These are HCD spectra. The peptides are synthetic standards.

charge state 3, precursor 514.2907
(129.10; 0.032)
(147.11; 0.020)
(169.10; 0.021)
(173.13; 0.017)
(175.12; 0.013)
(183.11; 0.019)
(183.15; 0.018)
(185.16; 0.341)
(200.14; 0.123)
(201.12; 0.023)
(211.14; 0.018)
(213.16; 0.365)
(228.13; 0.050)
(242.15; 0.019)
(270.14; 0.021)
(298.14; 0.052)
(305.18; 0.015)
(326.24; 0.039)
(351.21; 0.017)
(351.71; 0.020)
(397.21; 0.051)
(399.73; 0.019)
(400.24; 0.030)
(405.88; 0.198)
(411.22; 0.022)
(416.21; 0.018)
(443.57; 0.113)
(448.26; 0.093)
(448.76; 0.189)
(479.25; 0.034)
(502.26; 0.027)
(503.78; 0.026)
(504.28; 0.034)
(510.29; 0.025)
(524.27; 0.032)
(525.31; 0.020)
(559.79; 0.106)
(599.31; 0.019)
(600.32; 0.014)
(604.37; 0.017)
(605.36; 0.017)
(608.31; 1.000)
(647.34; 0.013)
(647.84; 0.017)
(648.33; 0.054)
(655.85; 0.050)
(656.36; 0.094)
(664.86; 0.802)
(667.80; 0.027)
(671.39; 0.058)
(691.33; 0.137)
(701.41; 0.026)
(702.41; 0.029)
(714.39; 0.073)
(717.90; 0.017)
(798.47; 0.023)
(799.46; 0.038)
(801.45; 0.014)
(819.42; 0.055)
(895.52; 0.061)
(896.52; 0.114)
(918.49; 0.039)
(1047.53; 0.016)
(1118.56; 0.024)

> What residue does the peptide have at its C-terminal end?
Lysine, K.

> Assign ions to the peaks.
129.10 y1-H2O, 147.11 y1, 169.10 int PA, 183.15 int LP-CO, 185.16 a2, 200.14 y2-H2O, 201.12 y2-NH3, 211.14 int LP, 213.16 b2, 298.14 int PAE, 305.18 y3, 326.24 b3, 397.21 int PAEV, 405.88 y12^3, 411.22 int LPAE, 443.57 y13^3, 479.25 y5, 524.27 y10^2, 525.31 int PAEVK, 559.79 y11^2, 599.31 y12-H2O^2, 605.36 b6-H2O, 608.31 y12^2, 655.85 y13-H2O^2, 664.86 y13^2, 691.33 y7, 714.39 y14^2, 819.42 y8, 918.49 y9, 1047.53 y10, 1118.56 y11

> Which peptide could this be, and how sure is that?
LVLPAEVKPDSSSAK 0.99